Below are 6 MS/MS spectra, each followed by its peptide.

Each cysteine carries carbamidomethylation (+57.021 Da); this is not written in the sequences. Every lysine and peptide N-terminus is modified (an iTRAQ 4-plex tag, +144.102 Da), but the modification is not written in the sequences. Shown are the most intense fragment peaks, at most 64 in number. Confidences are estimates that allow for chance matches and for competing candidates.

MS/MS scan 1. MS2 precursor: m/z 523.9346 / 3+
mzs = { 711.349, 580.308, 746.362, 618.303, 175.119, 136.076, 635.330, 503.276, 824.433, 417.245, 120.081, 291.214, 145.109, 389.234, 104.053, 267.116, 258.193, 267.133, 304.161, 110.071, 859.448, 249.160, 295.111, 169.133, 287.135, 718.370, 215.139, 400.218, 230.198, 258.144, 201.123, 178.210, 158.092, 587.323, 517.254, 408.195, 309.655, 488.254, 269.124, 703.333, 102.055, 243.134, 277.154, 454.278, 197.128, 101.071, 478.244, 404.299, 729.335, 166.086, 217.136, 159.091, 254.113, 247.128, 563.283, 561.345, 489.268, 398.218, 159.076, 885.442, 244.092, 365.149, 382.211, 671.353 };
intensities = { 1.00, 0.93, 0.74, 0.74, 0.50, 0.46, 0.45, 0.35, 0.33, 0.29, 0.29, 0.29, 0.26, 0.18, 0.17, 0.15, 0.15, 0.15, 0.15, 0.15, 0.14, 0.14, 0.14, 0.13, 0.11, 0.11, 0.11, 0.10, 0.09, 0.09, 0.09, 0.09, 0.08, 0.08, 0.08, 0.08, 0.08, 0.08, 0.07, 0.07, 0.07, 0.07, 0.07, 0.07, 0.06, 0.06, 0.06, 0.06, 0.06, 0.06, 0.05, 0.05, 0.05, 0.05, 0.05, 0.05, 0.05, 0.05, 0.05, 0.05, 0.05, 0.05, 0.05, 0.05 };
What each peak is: y1 at 175.119, y2 at 304.161, y3 at 417.245, y4 at 580.308, y5 at 711.349, y6 at 824.433, b1 at 258.193, b2 at 389.234, b3 at 503.276, b4 at 618.303, b5 at 746.362, b6 at 859.448, y1-NH3 at 158.092, y2-NH3 at 287.135, y3-NH3 at 400.218, y4-NH3 at 563.283, b5-NH3 at 729.335, a1 at 230.198, a5 at 718.370, int. LE-CO at 215.139, int. LE at 243.134, int. DQ at 244.092, int. YL-CO at 249.160, int. MY-CO at 267.116, int. YL at 277.154, int. MY at 295.111, int. LMY at 408.195, imm. Q at 101.071, imm. E at 102.055, imm. M at 104.053, imm. Y at 136.076, whole tag at 145.109
Rank 1: IMNDQLMYLER
ID confidence: 99%
Mods: only the fixed ones

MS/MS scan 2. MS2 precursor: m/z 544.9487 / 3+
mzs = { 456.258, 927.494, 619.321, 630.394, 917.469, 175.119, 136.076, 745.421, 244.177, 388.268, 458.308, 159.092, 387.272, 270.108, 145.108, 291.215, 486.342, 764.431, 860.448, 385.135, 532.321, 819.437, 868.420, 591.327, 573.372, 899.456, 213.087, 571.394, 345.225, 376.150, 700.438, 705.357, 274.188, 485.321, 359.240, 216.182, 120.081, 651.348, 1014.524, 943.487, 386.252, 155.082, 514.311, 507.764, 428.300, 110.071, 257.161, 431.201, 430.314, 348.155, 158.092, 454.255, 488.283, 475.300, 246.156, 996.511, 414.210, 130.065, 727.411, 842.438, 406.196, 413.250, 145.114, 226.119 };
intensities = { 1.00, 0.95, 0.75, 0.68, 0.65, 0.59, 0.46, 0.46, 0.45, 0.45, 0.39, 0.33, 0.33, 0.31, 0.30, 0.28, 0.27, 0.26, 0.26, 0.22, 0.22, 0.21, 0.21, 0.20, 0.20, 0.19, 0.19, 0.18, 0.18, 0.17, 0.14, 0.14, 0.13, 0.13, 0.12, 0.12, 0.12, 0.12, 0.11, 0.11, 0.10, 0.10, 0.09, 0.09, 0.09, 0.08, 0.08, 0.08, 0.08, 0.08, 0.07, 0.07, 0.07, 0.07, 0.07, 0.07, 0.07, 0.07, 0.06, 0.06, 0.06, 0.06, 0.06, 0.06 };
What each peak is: y1 at 175.119, y2 at 274.188, y3 at 387.272, y4 at 486.342, y5 at 573.372, y6 at 630.394, y7 at 745.421, y8 at 860.448, y9 at 917.469, y10 at 1014.524, y10 2+ at 507.764, b1 at 244.177, b3 at 456.258, b4 at 619.321, y1-NH3 at 158.092, y2-NH3 at 257.161, y7-H2O at 727.411, y8-H2O at 842.438, y9-H2O at 899.456, y10-H2O at 996.511, a1 at 216.182, a4 at 591.327, int. PG at 155.082, int. PD at 213.087, int. PGD at 270.108, int. PDY at 376.150, int. PGDD at 385.135, imm. Y at 136.076, whole tag at 145.108
Rank 1: VPDYPGDDGSVLVR
ID confidence: 99%
Mods: only the fixed ones

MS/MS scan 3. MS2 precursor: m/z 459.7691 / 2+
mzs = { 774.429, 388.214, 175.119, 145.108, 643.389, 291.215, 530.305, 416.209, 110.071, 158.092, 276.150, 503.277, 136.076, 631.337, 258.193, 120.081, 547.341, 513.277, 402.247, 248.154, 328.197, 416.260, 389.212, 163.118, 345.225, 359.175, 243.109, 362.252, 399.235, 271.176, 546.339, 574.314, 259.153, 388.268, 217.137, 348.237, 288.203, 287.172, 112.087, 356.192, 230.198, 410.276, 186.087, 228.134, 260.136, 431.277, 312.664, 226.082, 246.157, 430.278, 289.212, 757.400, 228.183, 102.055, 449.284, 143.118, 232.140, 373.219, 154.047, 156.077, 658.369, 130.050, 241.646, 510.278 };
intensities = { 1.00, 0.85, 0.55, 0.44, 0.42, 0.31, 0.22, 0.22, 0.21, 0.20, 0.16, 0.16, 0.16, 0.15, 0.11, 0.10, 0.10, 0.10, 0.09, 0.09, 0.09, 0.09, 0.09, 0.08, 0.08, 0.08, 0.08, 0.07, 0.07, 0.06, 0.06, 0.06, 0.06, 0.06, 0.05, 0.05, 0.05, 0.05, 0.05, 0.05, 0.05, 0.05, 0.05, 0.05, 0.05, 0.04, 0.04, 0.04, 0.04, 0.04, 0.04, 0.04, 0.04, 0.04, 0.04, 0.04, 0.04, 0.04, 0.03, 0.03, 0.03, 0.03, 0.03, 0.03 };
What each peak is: y1 at 175.119, y2 at 288.203, y3 at 345.225, y4 at 416.260, y5 at 530.305, y6 at 643.389, b1 at 276.150, b3 at 503.277, b4 at 574.314, b5 at 631.337, y1-NH3 at 158.092, y2-NH3 at 271.176, y3-NH3 at 328.197, y4-NH3 at 399.235, y5-NH3 at 513.277, a1 at 248.154, int. NAG at 243.109, int. INAG at 356.192, imm. R-NH3 at 112.087, whole tag at 145.108
Rank 1: MINAGLR
ID confidence: 99%
Mods: only the fixed ones

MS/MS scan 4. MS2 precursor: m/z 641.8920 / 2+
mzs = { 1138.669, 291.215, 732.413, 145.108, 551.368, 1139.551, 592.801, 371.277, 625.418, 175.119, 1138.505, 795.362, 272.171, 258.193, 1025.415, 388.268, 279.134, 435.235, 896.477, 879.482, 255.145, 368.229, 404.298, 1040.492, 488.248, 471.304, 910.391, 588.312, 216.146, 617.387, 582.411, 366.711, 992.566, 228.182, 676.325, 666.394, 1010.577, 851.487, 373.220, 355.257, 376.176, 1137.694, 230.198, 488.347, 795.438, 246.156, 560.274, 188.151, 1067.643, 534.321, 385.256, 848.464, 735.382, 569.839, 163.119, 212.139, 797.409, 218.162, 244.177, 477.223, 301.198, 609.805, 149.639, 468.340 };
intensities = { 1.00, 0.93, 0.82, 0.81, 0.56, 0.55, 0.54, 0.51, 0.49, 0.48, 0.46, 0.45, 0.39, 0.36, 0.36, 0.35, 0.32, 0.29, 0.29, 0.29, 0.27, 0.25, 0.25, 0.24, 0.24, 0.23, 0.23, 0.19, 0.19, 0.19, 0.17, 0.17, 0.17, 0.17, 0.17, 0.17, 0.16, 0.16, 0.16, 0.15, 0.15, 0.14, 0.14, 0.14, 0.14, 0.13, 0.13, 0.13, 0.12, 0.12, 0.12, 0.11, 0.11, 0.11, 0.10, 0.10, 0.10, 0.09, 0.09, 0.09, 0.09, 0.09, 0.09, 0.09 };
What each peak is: y1 at 291.215, y2 at 404.298, y3 at 551.368, y4 at 666.394, y5 at 795.438, y6 at 1067.643, y6 2+ at 534.321, b1 at 216.146, b2 at 488.347, b3 at 617.387, b4 at 732.413, b4 2+ at 366.711, b5 at 879.482, b6 at 992.566, a1 at 188.151, a5 at 851.487, whole tag at 145.108
Rank 1: AKEDFLK
ID confidence: 99%
Mods: only the fixed ones

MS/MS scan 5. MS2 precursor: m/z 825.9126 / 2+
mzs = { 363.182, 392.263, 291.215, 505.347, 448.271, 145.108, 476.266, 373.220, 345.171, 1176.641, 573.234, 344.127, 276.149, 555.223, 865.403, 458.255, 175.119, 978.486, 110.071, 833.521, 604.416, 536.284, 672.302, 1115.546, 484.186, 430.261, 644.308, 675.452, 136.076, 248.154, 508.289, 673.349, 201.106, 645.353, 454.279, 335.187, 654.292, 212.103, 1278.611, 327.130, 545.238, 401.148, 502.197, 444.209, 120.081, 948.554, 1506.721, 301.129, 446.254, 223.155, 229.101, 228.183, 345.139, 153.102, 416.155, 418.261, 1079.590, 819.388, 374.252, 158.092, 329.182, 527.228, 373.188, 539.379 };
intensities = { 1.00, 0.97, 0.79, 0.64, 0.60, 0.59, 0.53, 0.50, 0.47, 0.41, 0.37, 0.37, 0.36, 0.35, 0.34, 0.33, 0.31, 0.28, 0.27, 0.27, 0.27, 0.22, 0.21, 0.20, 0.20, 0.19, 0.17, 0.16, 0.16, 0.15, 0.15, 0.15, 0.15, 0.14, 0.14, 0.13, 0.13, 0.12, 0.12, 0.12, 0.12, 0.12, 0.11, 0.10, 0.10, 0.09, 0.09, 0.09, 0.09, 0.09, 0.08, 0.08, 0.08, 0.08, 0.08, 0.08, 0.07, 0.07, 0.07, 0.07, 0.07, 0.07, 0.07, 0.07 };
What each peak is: y1 at 175.119, y7 at 865.403, y8 at 978.486, y9 at 1115.546, y10 at 1278.611, b2 at 373.220, b3 at 536.284, b4 at 673.349, y1-NH3 at 158.092, a3 at 508.289, a4 at 645.353, imm. H at 110.071, imm. Y at 136.076, whole tag at 145.108
Rank 1: LDYHISVQNMMR
ID confidence: 90%
Mods: only the fixed ones

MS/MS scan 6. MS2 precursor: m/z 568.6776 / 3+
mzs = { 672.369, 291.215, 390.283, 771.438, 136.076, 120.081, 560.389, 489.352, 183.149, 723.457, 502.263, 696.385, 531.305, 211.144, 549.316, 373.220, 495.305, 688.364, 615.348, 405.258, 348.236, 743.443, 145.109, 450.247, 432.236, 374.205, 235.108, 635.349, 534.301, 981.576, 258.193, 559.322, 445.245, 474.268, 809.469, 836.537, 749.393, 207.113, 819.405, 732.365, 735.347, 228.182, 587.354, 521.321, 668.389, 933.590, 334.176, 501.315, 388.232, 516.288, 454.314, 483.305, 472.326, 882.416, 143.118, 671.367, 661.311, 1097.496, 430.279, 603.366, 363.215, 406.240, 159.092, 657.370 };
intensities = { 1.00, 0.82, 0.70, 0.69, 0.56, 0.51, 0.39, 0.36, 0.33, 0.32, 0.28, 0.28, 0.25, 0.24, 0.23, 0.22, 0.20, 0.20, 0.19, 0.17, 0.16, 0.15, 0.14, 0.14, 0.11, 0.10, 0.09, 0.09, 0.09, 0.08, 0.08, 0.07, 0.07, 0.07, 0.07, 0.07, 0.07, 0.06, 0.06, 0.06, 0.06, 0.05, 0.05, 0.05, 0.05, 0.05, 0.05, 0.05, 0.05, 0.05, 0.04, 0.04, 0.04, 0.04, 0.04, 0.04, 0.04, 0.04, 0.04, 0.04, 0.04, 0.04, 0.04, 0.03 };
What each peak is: y1 at 291.215, y2 at 390.283, y3 at 489.352, y4 at 560.389, y5 at 723.457, y6 at 836.537, y7 at 933.590, b1 at 258.193, b2 at 373.220, b3 at 502.263, b4 at 615.348, b5 at 672.369, b6 at 771.438, b8 at 981.576, y3-NH3 at 472.326, a3 at 474.268, a4 at 587.354, a6 at 743.443, int. PL-CO at 183.149, int. YA-CO at 207.113, int. PL at 211.144, int. YA at 235.108, int. YAV at 334.176, int. PLY at 374.205, int. PLYA at 445.245, imm. Y at 136.076, whole tag at 145.109
Rank 1: LDELGVPLYAVVK
ID confidence: 99%
Mods: only the fixed ones

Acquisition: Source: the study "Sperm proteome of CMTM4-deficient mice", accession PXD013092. Species of origin: Mus musculus. The sample: material: sperm; itraq mix: Cmtm4 knockout and wild type. The protease here was trypsin. The spectra were recorded on Q Exactive.